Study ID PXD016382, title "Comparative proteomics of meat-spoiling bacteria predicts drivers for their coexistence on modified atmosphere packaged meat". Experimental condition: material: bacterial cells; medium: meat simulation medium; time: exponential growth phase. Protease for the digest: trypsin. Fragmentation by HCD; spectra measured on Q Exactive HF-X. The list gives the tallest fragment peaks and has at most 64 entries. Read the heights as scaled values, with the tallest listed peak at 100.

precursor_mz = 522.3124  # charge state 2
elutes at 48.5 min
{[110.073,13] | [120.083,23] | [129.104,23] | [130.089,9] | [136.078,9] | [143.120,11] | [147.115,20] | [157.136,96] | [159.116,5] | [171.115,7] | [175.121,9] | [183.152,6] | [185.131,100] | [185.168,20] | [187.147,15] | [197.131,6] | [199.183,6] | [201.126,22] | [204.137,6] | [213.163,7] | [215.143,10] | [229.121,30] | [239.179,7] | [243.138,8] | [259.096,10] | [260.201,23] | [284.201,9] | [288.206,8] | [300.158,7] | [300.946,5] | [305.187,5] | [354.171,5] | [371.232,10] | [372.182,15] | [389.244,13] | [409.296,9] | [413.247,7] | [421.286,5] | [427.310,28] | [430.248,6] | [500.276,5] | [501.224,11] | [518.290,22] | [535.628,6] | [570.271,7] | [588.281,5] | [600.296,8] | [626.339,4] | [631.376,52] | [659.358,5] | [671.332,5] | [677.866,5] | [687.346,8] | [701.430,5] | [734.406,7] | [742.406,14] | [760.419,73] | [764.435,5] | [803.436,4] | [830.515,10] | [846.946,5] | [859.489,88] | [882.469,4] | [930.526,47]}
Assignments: {"129.104": "y(1)-H2O", "130.089": "y(1)-NH3", "143.120": "int AV-CO", "147.115": "y(1)", "157.136": "a(2)", "171.115": "int AV", "185.131": "b(2)", "201.126": "int VE-CO", "215.143": "int EI-CO", "229.121": "int VE", "243.138": "int EI", "259.096": "int EE", "260.201": "y(2)", "284.201": "b(3)", "300.158": "int AVE", "354.171": "int EIE-H2O", "371.232": "y(3)-H2O", "372.182": "int EIE", "389.244": "y(3)", "413.247": "b(4)", "430.248": "y(7)^2", "500.276": "y(4)-H2O", "501.224": "int EIEE", "518.290": "y(4)", "631.376": "y(5)", "742.406": "y(6)-H2O", "760.419": "y(6)", "859.489": "y(7)", "930.526": "y(8)"}
Proposed peptide: LAVEIEELK
Chance of being right: 99%
Could also be: none close
Modifications: none
Molecular formula: C47H82N10O16
Theoretical neutral mass: 1042.5910 Da
Share of listed intensity explained: 72%
Backbone bonds with an ion: 8 of 8
Neutral mass: 1042.610 Da
Order not fixed by the main ion series: none